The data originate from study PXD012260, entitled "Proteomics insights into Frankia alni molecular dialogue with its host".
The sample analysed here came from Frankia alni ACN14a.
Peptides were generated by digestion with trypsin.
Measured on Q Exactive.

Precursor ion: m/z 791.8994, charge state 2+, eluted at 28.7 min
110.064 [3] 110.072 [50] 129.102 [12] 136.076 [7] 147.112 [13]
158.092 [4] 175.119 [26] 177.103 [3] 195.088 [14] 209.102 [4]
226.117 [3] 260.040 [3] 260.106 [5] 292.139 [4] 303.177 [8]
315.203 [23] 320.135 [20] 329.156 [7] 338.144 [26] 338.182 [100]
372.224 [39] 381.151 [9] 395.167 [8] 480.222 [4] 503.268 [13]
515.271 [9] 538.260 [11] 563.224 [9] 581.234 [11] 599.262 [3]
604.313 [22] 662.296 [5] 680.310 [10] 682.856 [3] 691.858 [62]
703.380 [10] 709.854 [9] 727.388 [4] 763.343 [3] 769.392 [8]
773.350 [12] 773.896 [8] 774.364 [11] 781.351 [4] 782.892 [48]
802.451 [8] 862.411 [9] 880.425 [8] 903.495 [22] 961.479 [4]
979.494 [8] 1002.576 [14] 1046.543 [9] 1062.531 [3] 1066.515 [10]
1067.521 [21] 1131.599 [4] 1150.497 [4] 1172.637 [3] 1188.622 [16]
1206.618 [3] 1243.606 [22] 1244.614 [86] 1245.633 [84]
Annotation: 110.072: imm(H); 129.102: y1-18; 147.112: y1; 195.088: int. HG; 209.102: int. AH; 226.117: int. GPA; 315.203: y3; 320.135: b3-18; 338.144: b3; 372.224: y4; 381.151: int. HGGE; 395.167: b4; 503.268: y5; 563.224: b6-18; 581.234: b6; 604.313: y6; 662.296: b7-18; 680.310: b7; 682.856: y14-18(2+); 691.858: y14(2+); 703.380: y7; 709.854: b15-18(2+); 727.388: y15(2+); 763.343: b8-18; 781.351: b8; 782.892: parent-18(2+); 802.451: y8; 862.411: b9-18; 880.425: b9; 903.495: y9; 961.479: b10-18; 979.494: b10; 1002.576: y10; 1062.531: b11-18; 1131.599: y11; 1188.622: y12; 1245.633: y13
Best candidate: EAHGGEVTVVTMGPAK, 0.99
Molecular formula: C67H111N19O23S | Monoisotopic mass: 1581.7821 Da | Bond coverage: 14 of 15 | Protein match: Electron transfer flavoprotein subunit beta (fixA, Q0RDG6) | Residues: 51-66 | Organism: Frankia alni | Observed mass: 1581.784 Da | Stretches of unproven order: P14-A15